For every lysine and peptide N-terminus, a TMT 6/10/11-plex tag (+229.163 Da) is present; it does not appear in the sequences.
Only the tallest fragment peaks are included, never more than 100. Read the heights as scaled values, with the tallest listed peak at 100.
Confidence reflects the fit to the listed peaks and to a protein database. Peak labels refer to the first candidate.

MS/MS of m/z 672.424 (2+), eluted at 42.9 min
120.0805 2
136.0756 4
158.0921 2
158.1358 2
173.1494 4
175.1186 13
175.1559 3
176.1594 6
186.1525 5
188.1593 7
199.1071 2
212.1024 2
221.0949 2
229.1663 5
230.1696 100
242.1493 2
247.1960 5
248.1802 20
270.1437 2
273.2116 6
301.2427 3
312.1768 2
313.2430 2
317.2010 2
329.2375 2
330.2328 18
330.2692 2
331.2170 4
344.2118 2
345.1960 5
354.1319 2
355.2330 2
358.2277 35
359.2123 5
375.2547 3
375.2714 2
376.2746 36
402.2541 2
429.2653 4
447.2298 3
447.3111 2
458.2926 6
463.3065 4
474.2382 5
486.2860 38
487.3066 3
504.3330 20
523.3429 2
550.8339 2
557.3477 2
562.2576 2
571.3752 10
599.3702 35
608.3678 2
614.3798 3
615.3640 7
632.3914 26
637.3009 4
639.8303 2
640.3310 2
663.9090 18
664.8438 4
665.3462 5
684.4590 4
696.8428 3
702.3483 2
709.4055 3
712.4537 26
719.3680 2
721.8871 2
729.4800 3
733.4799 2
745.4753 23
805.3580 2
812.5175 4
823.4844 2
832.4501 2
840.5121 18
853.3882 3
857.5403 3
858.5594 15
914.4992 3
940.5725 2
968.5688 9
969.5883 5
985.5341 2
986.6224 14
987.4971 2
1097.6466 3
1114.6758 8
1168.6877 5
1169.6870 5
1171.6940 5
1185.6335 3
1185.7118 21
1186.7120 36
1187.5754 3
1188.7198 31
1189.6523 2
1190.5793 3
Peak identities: 376.2746 (y1 +K) | 504.3330 (y2 +Q) | 632.3914 (y3 +Q) | 745.4753 (y4 +L) | 858.5594 (y5 +L) | 986.6224 (y6 +Q) | 358.2277 (b1 +Q) | 486.2860 (b2 +Q) | 599.3702 (b3 +L) | 712.4537 (b4 +L) | 840.5121 (b5 +Q) | 968.5688 (b6 +Q) | 487.3066 (y2-17) | 614.3798 (y3-18) | 615.3640 (y3-17) | 969.5883 (y6-17) | 823.4844 (b5-17) | 330.2328 (a1) | 458.2926 (a2) | 571.3752 (a3) | 684.4590 (a4) | 812.5175 (a5) | 940.5725 (a6) | 663.9090 (precursor-17^2+) | 242.1493 (int. QL) | 355.2330 (int. QLL) | 230.1696 (whole tag)
First choice: QQLLQQK [75%] / QQILQQK [25%]
The sequence fits with Ile and with Leu.

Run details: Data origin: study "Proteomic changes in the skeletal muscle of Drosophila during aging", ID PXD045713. Source species: Drosophila melanogaster. Sample details: run type: fraction series; strain: w1118; material: thorax (skeletal muscle), male; mixed conditions: age 1 week and 8 weeks; fraction: 1. Peptides were produced with trypsin as the protease. The fragmentation method was HCD, and the measurements were made on Orbitrap Fusion.